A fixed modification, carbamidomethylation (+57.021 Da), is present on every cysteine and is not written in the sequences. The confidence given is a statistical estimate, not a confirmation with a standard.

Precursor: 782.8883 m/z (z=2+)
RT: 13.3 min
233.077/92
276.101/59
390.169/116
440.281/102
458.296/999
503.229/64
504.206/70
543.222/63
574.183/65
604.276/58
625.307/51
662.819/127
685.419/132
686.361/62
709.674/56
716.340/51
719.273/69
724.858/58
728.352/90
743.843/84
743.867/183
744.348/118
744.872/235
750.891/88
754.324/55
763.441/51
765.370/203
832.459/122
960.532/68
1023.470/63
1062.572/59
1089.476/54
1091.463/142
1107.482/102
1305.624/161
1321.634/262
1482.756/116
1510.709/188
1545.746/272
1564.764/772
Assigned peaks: y4 (458.296) | prec (1564.764) | y11-NH3 (1305.624) | y6 (685.419) | y7 (832.459) | b3 (390.169) | y4-H2O (440.281) | b9 (1107.482) | prec-CH4SO++ (750.891) | b4 (504.206) | internal-QM(+15.99)NI (503.229) | b9-H2O (1089.476)
Top hit: EIM(+15.99)NTQM(+15.99)NIPTLK
Confidence: near certain, 99%
Modifications: oxidation on M3 and oxidation on M7; Elemental formula: C65H113N17O23S2; Calculated mass: 1563.7637 Da; Protein: Phosphatidylinositol 3-kinase VPS34 (VPS34, P22543); Position in protein: 221-233; Taxon: Saccharomyces cerevisiae; Neutral mass: 1563.762 Da

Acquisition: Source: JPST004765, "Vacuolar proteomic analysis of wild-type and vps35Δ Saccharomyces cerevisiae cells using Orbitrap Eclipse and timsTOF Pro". The sample was taken from Saccharomyces cerevisiae. Conditions of this sample: strain: BY4741; material: isolated vacuoles; genotype: wild type; time: stationary phase. The enzyme used for digestion was trypsin.